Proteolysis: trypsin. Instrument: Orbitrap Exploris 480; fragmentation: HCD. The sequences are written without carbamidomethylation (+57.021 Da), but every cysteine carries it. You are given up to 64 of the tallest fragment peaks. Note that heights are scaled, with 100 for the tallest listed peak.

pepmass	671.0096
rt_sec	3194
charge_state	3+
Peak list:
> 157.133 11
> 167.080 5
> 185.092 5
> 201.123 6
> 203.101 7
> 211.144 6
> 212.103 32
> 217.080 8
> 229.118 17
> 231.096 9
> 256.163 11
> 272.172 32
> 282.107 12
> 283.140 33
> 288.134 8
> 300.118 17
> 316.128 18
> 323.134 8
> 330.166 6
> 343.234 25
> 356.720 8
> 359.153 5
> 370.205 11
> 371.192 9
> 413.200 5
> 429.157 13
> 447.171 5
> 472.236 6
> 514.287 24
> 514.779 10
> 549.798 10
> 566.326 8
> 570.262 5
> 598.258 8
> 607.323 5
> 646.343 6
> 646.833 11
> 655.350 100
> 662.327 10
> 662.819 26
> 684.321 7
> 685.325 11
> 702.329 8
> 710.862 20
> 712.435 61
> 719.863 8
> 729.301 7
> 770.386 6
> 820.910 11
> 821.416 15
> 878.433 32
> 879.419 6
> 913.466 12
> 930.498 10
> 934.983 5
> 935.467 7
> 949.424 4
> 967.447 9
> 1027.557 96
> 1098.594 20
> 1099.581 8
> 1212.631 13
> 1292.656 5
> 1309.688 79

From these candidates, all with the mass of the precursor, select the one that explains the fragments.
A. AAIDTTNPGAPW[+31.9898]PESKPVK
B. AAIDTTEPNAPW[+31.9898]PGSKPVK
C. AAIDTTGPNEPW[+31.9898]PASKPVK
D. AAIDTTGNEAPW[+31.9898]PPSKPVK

Candidate B, AAIDTTEPNAPW[+31.9898]PGSKPVK.

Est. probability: 90%
Assigned peaks: 655.350 y12(2+); 1027.557 y9; 1309.688 y12; 712.435 y7; 283.140 int. PNA; 878.433 y16(2+); 212.103 int. PN; 343.234 y3; 514.287 y9(2+); 710.862 y13-H2O(2+); 1098.594 y10; 316.128 int. PW[+31.9898]; 229.118 int. ID; 821.416 y15(2+) M+1; 1212.631 y11; 913.466 y8-NH3; 370.205 int. PGSK; 646.833 y12-NH3(2+); 820.910 y15(2+); 685.325 int. PW[+31.9898]PGSK; 256.163 b3; 549.798 y10(2+); 930.498 y8; 231.096 int. TE; 371.192 b4; 967.447 b10-NH3; 356.720 y7(2+); 719.863 y13(2+); 288.134 int. PW[+31.9898]-CO; 217.080 int. DT; 566.326 int. PGSKPV; 598.258 int. PNAPW[+31.9898]; 702.329 b7; 203.101 int. TT; 684.321 b7-H2O; 646.343 y12-H2O(2+); 330.166 int. IDT; 472.236 b5; 770.386 y14(2+); 201.123 int. ID-CO; 1292.656 y12-NH3; 185.092 int. TT-H2O; 934.983 y17(2+); 447.171 int. DTTE